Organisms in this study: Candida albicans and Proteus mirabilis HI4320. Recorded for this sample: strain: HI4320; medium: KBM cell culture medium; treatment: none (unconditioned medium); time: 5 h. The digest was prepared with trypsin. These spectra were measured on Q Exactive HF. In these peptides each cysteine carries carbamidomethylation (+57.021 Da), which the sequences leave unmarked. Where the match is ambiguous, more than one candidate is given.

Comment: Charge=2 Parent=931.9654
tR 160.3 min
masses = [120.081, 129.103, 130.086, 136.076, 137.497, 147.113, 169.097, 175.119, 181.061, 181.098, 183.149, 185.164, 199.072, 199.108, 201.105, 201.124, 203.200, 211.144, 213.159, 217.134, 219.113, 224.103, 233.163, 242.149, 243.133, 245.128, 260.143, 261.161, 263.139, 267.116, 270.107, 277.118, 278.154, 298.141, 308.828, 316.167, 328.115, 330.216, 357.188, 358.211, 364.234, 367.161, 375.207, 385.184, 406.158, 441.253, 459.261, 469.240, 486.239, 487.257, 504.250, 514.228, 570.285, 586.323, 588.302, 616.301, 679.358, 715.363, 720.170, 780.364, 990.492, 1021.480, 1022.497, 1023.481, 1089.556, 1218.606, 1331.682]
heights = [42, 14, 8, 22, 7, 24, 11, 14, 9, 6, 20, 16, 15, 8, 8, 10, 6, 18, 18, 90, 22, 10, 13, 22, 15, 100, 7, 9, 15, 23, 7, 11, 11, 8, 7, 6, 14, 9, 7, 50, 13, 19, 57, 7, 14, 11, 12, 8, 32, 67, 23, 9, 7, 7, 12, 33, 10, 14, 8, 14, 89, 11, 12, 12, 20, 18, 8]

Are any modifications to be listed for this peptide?
No reportable modification.

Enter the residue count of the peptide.
16 residues in total.

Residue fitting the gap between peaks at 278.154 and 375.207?
The gap equals 97.053 and corresponds to proline (P), which has a residue mass of 97.053.

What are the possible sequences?
ESAPFIEVPLFEEPMK 0.99

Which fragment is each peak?
  120.08 imm(F)
  129.10 y1-H2O
  130.09 y1-NH3
  147.11 y1
  199.07 b2-H2O
  260.14 y2-H2O
  270.11 b3-H2O
  278.15 y2
  316.17 internal APF
  358.21 internal PFI
  367.16 b4-H2O
  375.21 y3
  406.16 internal FEE
  486.24 y4-H2O
  487.26 internal PFIE
  504.25 y4
  514.23 b5-H2O
  586.32 internal PFIEV
  616.30 internal PLFEE
  780.36 y6
  990.49 y8
  1089.56 y9
  1218.61 y10
  1331.68 y11

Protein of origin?
Hydrogen peroxide-inducible genes activator (LysR-family transcriptional regulator) (oxyR, B4F1H0, Proteus mirabilis), residues 151 to 166.

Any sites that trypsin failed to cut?
The peptide contains none.